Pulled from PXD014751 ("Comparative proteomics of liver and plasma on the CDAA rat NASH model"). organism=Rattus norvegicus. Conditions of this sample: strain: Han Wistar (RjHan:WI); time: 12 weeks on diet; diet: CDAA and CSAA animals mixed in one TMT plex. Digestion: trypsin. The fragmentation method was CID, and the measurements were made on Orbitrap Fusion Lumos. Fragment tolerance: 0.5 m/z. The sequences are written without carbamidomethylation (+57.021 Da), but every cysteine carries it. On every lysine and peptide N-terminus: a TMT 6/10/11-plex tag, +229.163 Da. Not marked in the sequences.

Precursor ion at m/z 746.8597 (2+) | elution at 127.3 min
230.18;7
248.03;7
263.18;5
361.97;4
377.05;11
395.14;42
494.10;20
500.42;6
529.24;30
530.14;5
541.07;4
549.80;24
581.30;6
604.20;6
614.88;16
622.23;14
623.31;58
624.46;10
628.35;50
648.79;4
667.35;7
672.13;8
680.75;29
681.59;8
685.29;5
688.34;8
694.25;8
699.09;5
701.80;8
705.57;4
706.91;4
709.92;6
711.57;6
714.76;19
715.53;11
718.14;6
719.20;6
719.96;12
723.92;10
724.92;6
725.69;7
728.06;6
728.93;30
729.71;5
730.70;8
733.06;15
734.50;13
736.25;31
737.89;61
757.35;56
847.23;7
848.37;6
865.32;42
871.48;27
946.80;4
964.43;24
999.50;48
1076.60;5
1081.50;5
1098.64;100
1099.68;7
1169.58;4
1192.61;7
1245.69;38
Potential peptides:
#1 ADIVENQVM(ox)DN: 0.99
Mods: oxidation on M9
Theoretical neutral mass: 1491.7078 Da
Matched intensity: 61%
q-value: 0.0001
Peptide ends: one end was not made by the enzyme
Residues whose order the peaks leave open: D2-I3, D10-N11
Annotated peaks: {"b8+": 1098.64, "p-H2O++": 737.89, "b5+": 757.35, "b4+": 628.35, "b7+": 999.50, "y7+": 865.32, "y3+": 395.14, "b9+": 1245.69, "y6+": 736.25, "b3+": 529.24, "b6+": 871.48, "y8+": 964.43, "y4+": 494.10, "y5+": 622.23, "y3-H2O+": 377.05, "b8+ isotope": 1099.68, "y2+": 248.03, "y10+": 1192.61, "y7-H2O+": 847.23, "y5-H2O+": 604.20, "y6-NH3+": 719.20, "b3+ isotope": 530.14, "b8-NH3+": 1081.50}